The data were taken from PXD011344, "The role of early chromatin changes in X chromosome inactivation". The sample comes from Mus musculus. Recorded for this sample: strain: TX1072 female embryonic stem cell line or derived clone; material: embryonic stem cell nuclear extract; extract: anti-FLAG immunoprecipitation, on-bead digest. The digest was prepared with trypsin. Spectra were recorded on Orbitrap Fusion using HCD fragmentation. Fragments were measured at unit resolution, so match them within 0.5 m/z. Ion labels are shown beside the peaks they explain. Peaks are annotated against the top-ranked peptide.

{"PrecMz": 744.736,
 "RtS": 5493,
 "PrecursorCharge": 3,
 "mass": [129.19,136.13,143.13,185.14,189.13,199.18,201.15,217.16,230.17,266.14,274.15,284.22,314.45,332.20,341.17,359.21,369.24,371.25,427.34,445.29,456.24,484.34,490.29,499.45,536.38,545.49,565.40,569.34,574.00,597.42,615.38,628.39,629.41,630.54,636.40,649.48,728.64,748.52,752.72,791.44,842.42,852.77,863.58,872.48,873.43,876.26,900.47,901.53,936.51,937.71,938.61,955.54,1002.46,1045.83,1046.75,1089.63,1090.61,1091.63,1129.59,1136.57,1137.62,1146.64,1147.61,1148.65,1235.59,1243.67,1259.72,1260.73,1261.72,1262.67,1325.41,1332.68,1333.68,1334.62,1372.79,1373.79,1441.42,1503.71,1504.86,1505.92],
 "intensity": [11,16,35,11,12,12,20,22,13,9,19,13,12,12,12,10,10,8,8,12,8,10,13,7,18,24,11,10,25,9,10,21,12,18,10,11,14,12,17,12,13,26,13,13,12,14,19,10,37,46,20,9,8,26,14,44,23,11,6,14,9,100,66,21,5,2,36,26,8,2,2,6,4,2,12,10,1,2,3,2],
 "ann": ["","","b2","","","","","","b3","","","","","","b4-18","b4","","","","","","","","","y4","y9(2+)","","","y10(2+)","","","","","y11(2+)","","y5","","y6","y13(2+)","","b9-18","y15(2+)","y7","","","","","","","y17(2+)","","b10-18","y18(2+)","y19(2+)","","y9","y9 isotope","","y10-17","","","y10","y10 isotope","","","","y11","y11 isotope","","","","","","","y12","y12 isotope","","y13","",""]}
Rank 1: AASEGLSLMLIGPEDVINFKK (very high)
Formula: C100H166N24O31S; Calculated mass: 2231.1872 Da; Explained intensity: 53%; Cleavages seen: 13 of 20; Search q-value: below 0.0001; From protein: ATP-dependent RNA helicase DDX24 (Ddx24, Q9ESV0); Position in protein: 681-701; Order taken from the database: G5-L6, S7-L8, P13-E14, N18-K21